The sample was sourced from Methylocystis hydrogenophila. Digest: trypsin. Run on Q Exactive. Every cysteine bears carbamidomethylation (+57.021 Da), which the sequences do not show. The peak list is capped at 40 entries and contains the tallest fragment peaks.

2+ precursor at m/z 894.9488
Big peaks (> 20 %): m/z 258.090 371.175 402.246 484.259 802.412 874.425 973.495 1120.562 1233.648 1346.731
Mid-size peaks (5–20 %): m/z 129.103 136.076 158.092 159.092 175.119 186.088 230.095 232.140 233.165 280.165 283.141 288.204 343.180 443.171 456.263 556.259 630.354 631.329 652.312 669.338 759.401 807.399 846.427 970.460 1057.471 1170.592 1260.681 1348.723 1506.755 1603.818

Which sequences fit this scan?
NAPCIIFVDEIDAVGR
Assignment confidence: 99%
Also possible: n/a

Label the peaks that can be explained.
y1 175.119, y2 232.140, y4 402.246, y6 630.354, y7 759.401, y8 874.425, y9 973.495, y10 1120.562, y11 1233.648, y12 1346.731, y13 1506.755, y14 1603.818, y14^2+ 802.412, b2 186.088, b3 283.141, b4 443.171, b5 556.259, b6 669.338, b6-NH3 652.312, a2 158.092, int(PC-CO) 230.095, int(PC) 258.090, int(PCI) 371.175, int(PCII) 484.259, int(PCIIF) 631.329

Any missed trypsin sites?
No site was missed.

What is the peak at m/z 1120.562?
Peak m/z 1120.562 -> y10: the last 10 residues (FVDEIDAVGR), charge 1+.

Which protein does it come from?
ATP-dependent zinc metalloprotease FtsH (ftsH_5, A0A9W6H090, Methylocystis echinoides), residues 250 to 265; the same sequence is also encoded elsewhere (other genes: 3).